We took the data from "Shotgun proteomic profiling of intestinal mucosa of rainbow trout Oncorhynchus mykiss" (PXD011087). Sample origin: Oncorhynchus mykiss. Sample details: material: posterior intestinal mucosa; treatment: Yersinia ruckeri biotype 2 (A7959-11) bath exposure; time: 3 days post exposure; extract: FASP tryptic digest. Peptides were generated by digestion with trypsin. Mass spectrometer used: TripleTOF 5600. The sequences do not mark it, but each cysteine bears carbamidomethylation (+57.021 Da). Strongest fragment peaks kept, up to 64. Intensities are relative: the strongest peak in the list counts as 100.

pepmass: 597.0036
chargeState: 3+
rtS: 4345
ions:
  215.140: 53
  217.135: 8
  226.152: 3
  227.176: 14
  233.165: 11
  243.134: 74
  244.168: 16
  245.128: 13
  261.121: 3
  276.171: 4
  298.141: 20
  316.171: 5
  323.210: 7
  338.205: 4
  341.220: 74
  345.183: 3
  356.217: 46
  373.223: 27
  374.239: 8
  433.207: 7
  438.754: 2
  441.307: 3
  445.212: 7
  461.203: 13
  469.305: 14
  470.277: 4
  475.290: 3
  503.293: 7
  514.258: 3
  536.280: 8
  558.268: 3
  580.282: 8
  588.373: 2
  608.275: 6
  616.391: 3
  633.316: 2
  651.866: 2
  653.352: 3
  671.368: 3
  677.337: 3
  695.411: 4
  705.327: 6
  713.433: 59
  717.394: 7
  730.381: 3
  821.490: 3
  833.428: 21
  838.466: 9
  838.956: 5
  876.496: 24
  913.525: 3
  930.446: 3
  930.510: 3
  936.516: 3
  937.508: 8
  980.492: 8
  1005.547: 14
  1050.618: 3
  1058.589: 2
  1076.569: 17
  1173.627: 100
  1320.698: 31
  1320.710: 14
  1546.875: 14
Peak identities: {"244.168": "y2+", "341.220": "y3+", "616.391": "y5+", "876.496": "y7+", "438.754": "y7++", "1005.547": "y8+", "1320.710": "y11+", "717.394": "y12++", "1546.875": "y13+", "838.466": "y14++", "243.134": "b2+", "356.217": "b3+", "469.305": "b4+", "713.433": "b6+", "913.525": "b8+", "1076.569": "b9+", "1173.627": "b10+", "1320.698": "b11+", "323.210": "y3-H2O+", "1058.589": "y9-H2O+", "338.205": "b3-H2O+", "695.411": "b6-H2O+", "215.140": "a2+", "441.307": "a4+", "217.135": "internal FP-CO", "227.176": "internal LI", "245.128": "internal FP", "276.171": "internal FK", "298.141": "internal PAE", "373.223": "internal PFK", "445.212": "internal FPAE", "461.203": "internal PAEY", "470.277": "internal PFKP", "503.293": "internal ELIF", "705.327": "internal PAEYPF"}
Candidate: IELIFPAEYPFKPPK
Est. probability: 50%
Also possible: IEIIFPAEYPFKPPK, 50%
The I/L forms fit the peaks equally well.
Measured neutral mass: 1787.989 Da